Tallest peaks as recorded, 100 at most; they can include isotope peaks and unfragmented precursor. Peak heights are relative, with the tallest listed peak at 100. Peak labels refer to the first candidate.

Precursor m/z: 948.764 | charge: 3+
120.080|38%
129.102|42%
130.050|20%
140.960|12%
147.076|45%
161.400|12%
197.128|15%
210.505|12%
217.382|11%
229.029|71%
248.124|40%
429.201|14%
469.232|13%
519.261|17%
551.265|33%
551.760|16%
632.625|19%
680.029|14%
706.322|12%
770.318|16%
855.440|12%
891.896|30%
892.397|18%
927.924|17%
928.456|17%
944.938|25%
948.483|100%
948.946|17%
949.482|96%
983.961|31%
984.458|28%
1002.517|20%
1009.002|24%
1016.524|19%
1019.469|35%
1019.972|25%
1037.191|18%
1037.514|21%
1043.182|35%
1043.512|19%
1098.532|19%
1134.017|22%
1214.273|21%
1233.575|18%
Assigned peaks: 147.076 y1+ | 248.124 y2+ | 1019.469 b20++ | 983.961 b19++ | 891.896 b17++ | 984.458 b19++ isotope | 1019.972 b20++ isotope | 130.050 y1-NH3+ | 1233.575 b24++ | 892.397 b17++ isotope | 429.201 internal LDAE
Call: KSEPSSPDHGSSTIEQDLAALDAEMTQ
Chance of being right: 60%
Also possible: n/a

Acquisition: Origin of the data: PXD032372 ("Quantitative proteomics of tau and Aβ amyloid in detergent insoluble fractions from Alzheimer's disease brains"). The sample was prepared from Homo sapiens. Experimental condition: material: frontal cortex; clinical group: Alzheimer's disease. Peptides were produced with Lys-N as the protease. How were the spectra acquired? On Orbitrap Eclipse, using HCD.